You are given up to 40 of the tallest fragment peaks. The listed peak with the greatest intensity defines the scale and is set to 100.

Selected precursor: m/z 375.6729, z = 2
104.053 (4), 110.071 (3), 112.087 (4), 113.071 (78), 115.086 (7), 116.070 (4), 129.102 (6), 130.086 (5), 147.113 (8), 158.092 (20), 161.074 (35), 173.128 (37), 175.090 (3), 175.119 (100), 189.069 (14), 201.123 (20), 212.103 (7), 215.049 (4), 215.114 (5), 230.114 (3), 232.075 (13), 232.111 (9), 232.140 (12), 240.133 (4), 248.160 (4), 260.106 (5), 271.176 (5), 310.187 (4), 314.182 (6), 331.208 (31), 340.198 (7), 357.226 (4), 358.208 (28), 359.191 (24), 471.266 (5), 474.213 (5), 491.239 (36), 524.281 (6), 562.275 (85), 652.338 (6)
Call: GMAC[Carbamidomethyl]VGR
ID confidence: 99%
Other contenders: none
PTMs: carbamidomethylation on C4
Formula: C28H51N11O9S2
Mass error: -0.0 ppm
Share of listed intensity explained: 58%
Backbone bonds with an ion: 5 of 6
Observed mass: 749.331 Da
Stretches of unproven order: G1-M2
Fragment annotation: 175.119 -> y1, 562.275 -> y5, 491.239 -> y4, 161.074 -> a2, 331.208 -> y3, 158.092 -> y1-NH3, 189.069 -> b2, 232.075 -> int AC[Carbamidomethyl], 232.140 -> y2, 232.111 -> a3, 314.182 -> y3-NH3, 260.106 -> b3, 215.114 -> y2-NH3, 474.213 -> y4-NH3, 112.087 -> Imm-R-NH3, 104.053 -> Imm-M

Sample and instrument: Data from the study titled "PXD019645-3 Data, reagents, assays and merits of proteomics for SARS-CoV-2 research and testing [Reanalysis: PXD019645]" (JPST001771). Conditions of this sample: material: cells. Enzyme used for proteolysis: trypsin. Measurements were performed with Orbitrap Fusion Lumos as the instrument.